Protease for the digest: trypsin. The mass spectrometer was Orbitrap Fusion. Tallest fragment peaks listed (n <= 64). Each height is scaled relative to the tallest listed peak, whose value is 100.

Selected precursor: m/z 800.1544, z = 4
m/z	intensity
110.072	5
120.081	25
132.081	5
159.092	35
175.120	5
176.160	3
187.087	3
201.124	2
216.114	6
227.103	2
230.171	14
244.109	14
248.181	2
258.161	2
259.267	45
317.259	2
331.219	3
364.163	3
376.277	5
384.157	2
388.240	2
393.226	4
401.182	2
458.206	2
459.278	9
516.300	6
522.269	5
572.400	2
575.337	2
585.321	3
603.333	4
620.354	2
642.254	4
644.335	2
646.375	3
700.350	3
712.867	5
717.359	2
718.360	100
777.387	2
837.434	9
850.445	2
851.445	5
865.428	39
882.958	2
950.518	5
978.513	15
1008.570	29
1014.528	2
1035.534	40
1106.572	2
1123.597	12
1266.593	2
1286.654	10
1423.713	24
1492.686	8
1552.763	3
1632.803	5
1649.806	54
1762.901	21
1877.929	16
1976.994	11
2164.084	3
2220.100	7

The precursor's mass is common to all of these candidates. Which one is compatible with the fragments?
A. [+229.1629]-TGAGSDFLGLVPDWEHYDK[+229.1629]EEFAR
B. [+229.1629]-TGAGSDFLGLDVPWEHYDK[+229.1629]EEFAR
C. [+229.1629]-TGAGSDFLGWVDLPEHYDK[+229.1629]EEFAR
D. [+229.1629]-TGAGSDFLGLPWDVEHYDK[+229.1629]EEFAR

Which one? C, [+229.1629]-TGAGSDFLGWVDLPEHYDK[+229.1629]EEFAR.

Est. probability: 99%
Assigned peaks: y1 (175.120), y3 (393.226), y4 (522.269), y6 (1008.570), y7 (1123.597), y8 (1286.654), y9 (1423.713), y10 (1552.763), y11 (1649.806), y12 (1762.901), y13 (1877.929), y14 (1976.994), y16 (2220.100), b1 (331.219), b2 (388.240), b3 (459.278), b4 (516.300), b5 (603.333), b6 (718.360), b7 (865.428), b8 (978.513), b9 (1035.534), y7-17 (1106.572), y11-17 (1632.803), b5-18 (585.321), b6-18 (700.350), a5 (575.337), a7 (837.434), a8 (950.518), internal GW-28 (216.114), internal PE (227.103), internal GW (244.109), internal PEH (364.163), internal WVD (401.182), internal GWVD (458.206), internal PEHYD (642.254), imm. H (110.072), imm. F (120.081), imm. W (159.092), intact tag (230.171)